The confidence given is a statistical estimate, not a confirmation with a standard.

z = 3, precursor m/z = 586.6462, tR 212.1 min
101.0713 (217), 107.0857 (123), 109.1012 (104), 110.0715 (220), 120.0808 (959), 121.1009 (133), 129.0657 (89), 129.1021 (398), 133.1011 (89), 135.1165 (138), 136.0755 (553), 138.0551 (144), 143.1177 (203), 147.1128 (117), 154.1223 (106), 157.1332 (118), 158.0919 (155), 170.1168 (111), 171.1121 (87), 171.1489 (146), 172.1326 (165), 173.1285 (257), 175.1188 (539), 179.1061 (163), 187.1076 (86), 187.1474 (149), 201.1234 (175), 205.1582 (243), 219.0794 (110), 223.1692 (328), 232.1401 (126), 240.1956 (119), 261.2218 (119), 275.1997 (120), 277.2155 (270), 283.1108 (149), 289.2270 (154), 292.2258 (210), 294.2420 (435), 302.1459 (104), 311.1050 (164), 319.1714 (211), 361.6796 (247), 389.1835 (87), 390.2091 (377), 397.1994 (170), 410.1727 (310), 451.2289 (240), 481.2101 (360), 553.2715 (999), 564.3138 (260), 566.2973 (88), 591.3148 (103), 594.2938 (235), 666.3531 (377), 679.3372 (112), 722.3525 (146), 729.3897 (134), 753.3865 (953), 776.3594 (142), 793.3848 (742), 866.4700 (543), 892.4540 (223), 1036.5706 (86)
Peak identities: 175.1188 is y1 +R | 232.1401 is y2 +G | 319.1714 is y3 +S | 390.2091 is y4 +A | 553.2715 is y5 +Y | 666.3531 is y6 +L | 753.3865 is y7 +S | 866.4700 is y8 +L | 1036.5706 is y10 +AV | 311.1050 is b2 +M[Oxidation]Y | 410.1727 is b3 +V | 481.2101 is b4 +A | 594.2938 is b5 +I | 722.3525 is b6 +Q | 793.3848 is b7 +A | 892.4540 is b8 +V | 158.0919 is y1-17 | 302.1459 is y3-17 | 729.3897 is b7-64 | 776.3594 is b7-17 | 283.1108 is a2 | 566.2973 is a5 | 143.1177 is internal VA-28 | 171.1121 is internal VA | 173.1285 is internal LS-28 | 201.1234 is internal LS | 101.0713 is Imm-Q | 136.0755 is Imm-Y
Top candidate: M[Oxidation]YVAIQAVLSLYASGR [99%]
PTMs: oxidation on M1
Calculated mass: 1756.9182 Da
Bond coverage: 14 of 15
Measured neutral mass: 1756.917 Da
Residues whose order the peaks leave open: M1-Y2

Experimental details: Organism of origin: Homo sapiens. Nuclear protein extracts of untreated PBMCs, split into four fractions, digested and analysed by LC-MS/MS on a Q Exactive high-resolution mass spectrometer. Recorded for this sample: material: peripheral blood mononuclear cells; treatment: untreated control; extract: nuclear proteins; method: Q Exactive LC-MS/MS. Note that fragmentation was by HCD.